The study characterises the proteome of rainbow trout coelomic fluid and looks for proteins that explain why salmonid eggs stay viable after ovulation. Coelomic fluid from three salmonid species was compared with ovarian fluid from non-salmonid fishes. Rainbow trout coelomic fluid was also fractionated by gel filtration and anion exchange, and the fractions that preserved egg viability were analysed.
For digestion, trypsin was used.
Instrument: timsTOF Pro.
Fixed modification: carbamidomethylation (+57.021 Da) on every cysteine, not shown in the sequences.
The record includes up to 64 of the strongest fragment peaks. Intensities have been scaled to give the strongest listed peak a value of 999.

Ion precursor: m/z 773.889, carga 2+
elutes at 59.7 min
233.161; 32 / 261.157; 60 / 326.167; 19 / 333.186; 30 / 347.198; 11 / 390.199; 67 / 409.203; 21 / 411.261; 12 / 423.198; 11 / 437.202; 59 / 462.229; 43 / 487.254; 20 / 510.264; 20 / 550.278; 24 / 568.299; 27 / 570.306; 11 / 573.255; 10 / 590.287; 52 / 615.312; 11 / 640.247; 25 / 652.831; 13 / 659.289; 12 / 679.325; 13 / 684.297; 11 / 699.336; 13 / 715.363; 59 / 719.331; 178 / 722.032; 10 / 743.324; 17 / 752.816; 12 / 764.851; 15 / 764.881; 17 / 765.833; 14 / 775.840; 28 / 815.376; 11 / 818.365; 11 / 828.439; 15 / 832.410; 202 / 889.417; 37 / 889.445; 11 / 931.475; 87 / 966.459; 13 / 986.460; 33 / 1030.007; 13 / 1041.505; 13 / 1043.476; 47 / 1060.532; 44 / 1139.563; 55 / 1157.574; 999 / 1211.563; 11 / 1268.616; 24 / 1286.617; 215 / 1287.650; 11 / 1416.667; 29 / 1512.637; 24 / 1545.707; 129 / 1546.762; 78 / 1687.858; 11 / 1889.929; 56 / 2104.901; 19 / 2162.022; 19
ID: IFEPEVLEQESAR, probability 99%
PTMs: none
Molecular formula: C68H107N17O24
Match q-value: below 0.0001
Observed mass: 1545.763 Da
Stretches of unproven order: I1-F2, S11-R13
Fragment assignments: {"a2": 233.161, "b2": 261.157, "int PEV": 326.167, "y3": 333.186, "b3": 390.199, "y4": 462.229, "b4": 487.254, "int PEVLE": 568.299, "y5-NH3": 573.255, "y5": 590.287, "b6": 715.363, "y6": 719.331, "precursor-H2O²⁺": 764.881, "y7-NH3": 815.376, "b7": 828.439, "y7": 832.410, "y8": 931.475, "y9": 1060.532, "y10-H2O": 1139.563, "y10": 1157.574, "y11-H2O": 1268.616, "y11": 1286.617, "y12-NH3": 1416.667, "precursor": 1546.762}